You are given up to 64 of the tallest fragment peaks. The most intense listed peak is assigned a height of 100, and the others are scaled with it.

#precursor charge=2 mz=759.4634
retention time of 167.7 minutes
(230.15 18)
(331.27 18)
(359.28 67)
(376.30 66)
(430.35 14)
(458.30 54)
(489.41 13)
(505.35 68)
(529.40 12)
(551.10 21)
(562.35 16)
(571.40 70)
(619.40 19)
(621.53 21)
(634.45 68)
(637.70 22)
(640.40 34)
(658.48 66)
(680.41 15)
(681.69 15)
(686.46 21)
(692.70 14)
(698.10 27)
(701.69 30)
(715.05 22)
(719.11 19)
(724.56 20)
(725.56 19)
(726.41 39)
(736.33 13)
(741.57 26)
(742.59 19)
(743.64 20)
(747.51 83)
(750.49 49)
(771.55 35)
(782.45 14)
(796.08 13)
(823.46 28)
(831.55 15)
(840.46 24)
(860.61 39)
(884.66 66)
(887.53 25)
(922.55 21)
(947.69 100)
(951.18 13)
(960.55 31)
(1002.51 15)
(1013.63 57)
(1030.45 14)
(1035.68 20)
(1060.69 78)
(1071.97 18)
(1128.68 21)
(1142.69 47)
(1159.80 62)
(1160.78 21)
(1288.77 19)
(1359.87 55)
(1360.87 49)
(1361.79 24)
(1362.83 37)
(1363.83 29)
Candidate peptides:
- (tmt)-EVLSLLQ(deam)EK(tmt), high
PTMs: a TMT 6/10/11-plex tag on the N-terminus, deamidation on Q7 and a TMT 6/10/11-plex tag on K9; Theoretical neutral mass: 1516.9118 Da; Share of listed intensity explained: 55%; Cleavages seen: 8 of 8; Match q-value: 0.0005; Source protein: Monofunctional C1-tetrahydrofolate synthase, mitochondrial (MTHFD1L, Q6UB35); Residues: 84-92; Precursor neutral mass: 1516.912 Da; Order not fixed by the main ion series: none
Ion assignments: 331.27 a1, 359.28 b1, 376.30 y1, 430.35 a2, 458.30 b2, 505.35 y2, 571.40 b3, 634.45 y3, 640.40 b4-18, 658.48 b4, 747.51 y4, 750.49 precursor-18^2, 771.55 b5, 860.61 y5, 884.66 b6, 947.69 y6, 1013.63 b7, 1060.69 y7, 1142.69 b8, 1159.80 y8, 1160.78 y8 M+1

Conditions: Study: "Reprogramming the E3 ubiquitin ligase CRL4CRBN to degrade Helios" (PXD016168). The sample was obtained from Homo sapiens. The proteins were cleaved with trypsin. Mass spectrometer: Orbitrap Fusion Lumos. Fragmentation method: CID. Fragment masses are of low resolution, good to about 0.5 m/z.